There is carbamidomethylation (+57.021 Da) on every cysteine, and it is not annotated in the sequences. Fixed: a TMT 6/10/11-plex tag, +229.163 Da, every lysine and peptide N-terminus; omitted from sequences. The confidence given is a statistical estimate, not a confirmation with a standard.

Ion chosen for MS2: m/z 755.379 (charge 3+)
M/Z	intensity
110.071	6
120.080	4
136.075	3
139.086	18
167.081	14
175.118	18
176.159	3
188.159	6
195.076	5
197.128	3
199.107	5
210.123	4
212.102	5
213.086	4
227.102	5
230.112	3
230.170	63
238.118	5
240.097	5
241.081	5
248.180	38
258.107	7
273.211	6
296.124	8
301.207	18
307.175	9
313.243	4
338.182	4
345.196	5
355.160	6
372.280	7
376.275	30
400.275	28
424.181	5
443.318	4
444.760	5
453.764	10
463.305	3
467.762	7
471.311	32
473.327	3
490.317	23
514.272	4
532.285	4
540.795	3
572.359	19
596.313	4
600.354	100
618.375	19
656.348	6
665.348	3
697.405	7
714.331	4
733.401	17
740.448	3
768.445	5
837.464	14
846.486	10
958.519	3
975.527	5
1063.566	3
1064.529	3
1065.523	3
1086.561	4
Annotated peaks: 376.275: y1 +K, 490.317: y2 +N, 618.375: y3 +Q, 733.401: y4 +D, 846.486: y5 +L, 975.527: y6 +E, 665.348: y9++ +PEQ, 301.207: b1 +A, 400.275: b2 +V, 471.311: b3 +A, 600.354: b4 +E, 697.405: b5 +P, 768.445: b6 +A, 1086.561: y7-NH3, 837.464: b7-H3PO4, 1063.566: b9-H3PO4, 273.211: a1, 372.280: a2, 443.318: a3, 572.359: a4, 740.448: a6, 199.107: int. EP-CO, 227.102: int. EP, 230.112: int. EQ-CO, 240.097: int. EQ-H2O, 258.107: int. EQ, 355.160: int. PEQ, 230.170: cleaved tag
Match: AVAEPAS[Phospho]PEQELDQNK
Match confidence: 0.99
PTMs: phosphorylation on S7
Chemical formula: C88[13C]8H157N22[15N]2O36P
Theoretical neutral mass: 2263.1139 Da
Bond coverage: 13 of 15
Protein: Proliferation marker protein Ki-67 (MKI67, P46013)
Location: 302-317
Organism: Homo sapiens
Residues whose order the peaks leave open: P8-Q10

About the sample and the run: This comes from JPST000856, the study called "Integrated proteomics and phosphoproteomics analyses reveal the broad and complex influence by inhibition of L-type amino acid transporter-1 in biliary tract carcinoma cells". Origin (species): Homo sapiens. Cleaved with trypsin. Analysis was carried out on Q Exactive.